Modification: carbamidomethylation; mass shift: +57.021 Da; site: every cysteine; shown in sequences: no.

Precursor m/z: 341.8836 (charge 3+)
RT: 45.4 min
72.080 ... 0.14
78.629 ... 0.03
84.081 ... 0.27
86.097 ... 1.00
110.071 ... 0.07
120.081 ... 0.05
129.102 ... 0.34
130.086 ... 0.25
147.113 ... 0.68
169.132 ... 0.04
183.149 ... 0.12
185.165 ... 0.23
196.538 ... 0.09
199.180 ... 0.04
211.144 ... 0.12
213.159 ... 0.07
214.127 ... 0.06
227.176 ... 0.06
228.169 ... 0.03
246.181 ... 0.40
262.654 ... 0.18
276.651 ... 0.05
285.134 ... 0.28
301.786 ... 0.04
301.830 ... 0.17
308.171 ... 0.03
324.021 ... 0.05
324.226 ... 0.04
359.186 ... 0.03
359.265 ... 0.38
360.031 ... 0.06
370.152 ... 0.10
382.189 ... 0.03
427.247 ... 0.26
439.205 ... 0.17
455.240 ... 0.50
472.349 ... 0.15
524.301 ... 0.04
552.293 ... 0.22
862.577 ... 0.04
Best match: FHGIPIIVK
How sure: 0.99
Mods: none; Monoisotopic mass: 1022.6277 Da; Matched intensity: 84%; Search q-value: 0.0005; Organism: Sordaria macrospora; Observed mass: 1022.629 Da; Cleavage: one end was not made by the enzyme; Order not fixed by the main ion series: F1-H2, G3-I4
Annotation:
147.113 y1
246.181 y2
359.265 y3
472.349 y4
285.134 b2
455.240 b4
552.293 b5
276.651 b5++
129.102 y1-H2O
130.086 y1-NH3
228.169 y2-H2O
427.247 a4
524.301 a5
183.149 IP-CO internal
185.165 IV-CO internal
199.180 II-CO internal
211.144 IP internal
213.159 IV internal
227.176 II internal
308.171 HGI internal
324.226 IPI internal
72.080 imm(V)
84.081 imm(K-NH3)
86.097 imm(L/I)
110.071 imm(H)
120.081 imm(F)

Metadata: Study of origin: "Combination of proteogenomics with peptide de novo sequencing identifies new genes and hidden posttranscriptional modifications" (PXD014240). The sample was sourced from Sordaria macrospora. The protease here was trypsin.